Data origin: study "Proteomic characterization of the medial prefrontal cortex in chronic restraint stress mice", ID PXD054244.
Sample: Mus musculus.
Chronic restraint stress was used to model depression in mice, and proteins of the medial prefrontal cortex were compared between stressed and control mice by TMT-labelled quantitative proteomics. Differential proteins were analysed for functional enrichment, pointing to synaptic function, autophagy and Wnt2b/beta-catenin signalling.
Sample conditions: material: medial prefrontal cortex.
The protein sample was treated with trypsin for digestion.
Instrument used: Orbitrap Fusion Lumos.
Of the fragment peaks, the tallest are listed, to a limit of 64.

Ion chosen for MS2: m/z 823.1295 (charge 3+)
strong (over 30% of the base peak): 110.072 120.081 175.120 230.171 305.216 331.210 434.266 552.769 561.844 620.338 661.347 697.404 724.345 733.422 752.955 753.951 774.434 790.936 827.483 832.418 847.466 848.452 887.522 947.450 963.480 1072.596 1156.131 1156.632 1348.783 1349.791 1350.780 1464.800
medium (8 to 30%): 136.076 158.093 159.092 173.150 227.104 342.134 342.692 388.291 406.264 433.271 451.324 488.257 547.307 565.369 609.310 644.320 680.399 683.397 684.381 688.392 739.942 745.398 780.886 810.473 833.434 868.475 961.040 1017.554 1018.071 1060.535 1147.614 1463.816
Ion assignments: y1-NH3+ at 158.093; imm(W) at 159.092; y1+ at 175.120; tag ion at 305.216; a1+ at 406.264; y4+ at 547.307; b2+ at 620.338; y5-NH3+ at 644.320; y5+ at 661.347; b3+ at 733.422; y10++ at 752.955; y6+ at 774.434; b8++ at 790.936; y11++ at 810.473; b4+ at 848.452; y7+ at 887.522; b11++ at 961.040; b5+ at 963.480; y14++ at 1017.554; y9+ at 1072.596
Candidate: (tmtpro)-EWLDDK(tmtpro)GQILNIQMR
Conf.: 0.99
Close rivals: none in contention
Mods: a TMTpro tag on the N-terminus and a TMTpro tag on K6 | Formula: C97[13C]14H181N25[15N]4O31S | Theoretical neutral mass: 2466.3550 Da | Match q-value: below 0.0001 | Taxon: Mus musculus | Observed mass: 2466.367 Da